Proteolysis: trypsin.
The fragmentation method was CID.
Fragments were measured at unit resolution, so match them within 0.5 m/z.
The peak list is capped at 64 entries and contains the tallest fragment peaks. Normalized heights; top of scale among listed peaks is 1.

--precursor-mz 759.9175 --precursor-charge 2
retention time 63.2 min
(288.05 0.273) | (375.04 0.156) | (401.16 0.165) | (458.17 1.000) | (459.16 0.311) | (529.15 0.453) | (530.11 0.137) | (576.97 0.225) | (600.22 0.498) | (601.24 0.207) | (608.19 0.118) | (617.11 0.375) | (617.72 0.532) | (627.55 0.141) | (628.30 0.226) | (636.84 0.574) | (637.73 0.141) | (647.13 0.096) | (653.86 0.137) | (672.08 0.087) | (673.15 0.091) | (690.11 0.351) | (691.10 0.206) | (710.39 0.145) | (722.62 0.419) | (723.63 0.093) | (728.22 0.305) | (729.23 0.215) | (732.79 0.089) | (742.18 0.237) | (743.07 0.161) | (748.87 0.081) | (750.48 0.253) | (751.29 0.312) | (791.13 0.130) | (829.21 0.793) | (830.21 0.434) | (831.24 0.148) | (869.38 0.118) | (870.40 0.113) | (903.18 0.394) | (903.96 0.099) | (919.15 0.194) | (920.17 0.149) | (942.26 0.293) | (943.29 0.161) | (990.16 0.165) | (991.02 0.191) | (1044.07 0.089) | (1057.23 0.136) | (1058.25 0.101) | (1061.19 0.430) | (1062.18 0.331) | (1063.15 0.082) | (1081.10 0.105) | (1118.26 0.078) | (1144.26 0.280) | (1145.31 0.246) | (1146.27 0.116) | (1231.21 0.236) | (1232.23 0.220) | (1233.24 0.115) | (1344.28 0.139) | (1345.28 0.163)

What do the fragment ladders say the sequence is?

The neutral mass is 1517.820 Da for the 2+ precursor at m/z 759.9175.

y ladder from the C-terminus, baseline water + proton = 19.018:
y2 288.05: +269.03 = a gap consistent with L/I + R
y3 401.16: +113.11 = L/I
y4 458.17: +57.01 = G
y5 529.15: +70.98 = A
y6 600.22: +71.07 = A
y7 728.22: +128.00 = K/Q
y8 829.21: +100.99 = T
y9 942.26: +113.05 = L/I
y10 1057.23: +114.97 = D
y11 1144.26: +87.03 = S
Step from the last y ion to MH+: 374.57 = a gap (residues unknown)

b ladder from the N-terminus, baseline proton = 1.007:
b 375.04: +374.03 = a gap (residues unknown)
b 576.97: +201.93 = a gap consistent with A + M, or D + S, or T + T
b 690.11: +113.14 = L/I
b 791.13: +101.02 = T
b 919.15: +128.02 = K/Q
b 990.16: +71.01 = A
b 1061.19: +71.03 = A
b 1118.26: +57.07 = G
b 1231.21: +112.95 = L/I
b 1344.28: +113.07 = L/I
Last b ion to MH+ minus water: 156.54 = R

Putting the steps together: [gap 374.03]SDLT(K/Q)AAGLLR. This is not a full sequence. L = Leu or Ile.

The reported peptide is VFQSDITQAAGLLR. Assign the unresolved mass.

VFQ accounts for the 374.03 gap (calc. 374.195).
Total: 1517.820 Da calculated, 1517.820 Da from the precursor.

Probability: 0.99
Labelled peaks: 288.05: y2+; 375.04: b3+; 401.16: y3+; 458.17: y4+; 459.16: y4+ M+1; 529.15: y5+; 530.11: y5+ M+1; 576.97: b5+; 600.22: y6+; 601.24: y6+ M+1; 636.84: y12++; 672.08: b6-H2O+; 673.15: b6-NH3+; 690.11: b6+; 691.10: b6+ M+1; 710.39: y13++; 728.22: y7+; 750.48: precursor-H2O++; 791.13: b7+; 829.21: y8+; 830.21: y8+ M+1; 919.15: b8+; 942.26: y9+; 943.29: y9+ M+1; 990.16: b9+; 1057.23: y10+; 1058.25: y10+ M+1; 1061.19: b10+; 1062.18: b10+ M+1; 1118.26: b11+; 1144.26: y11+; 1145.31: y11+ M+1; 1231.21: b12+; 1232.23: b12+ M+1; 1344.28: b13+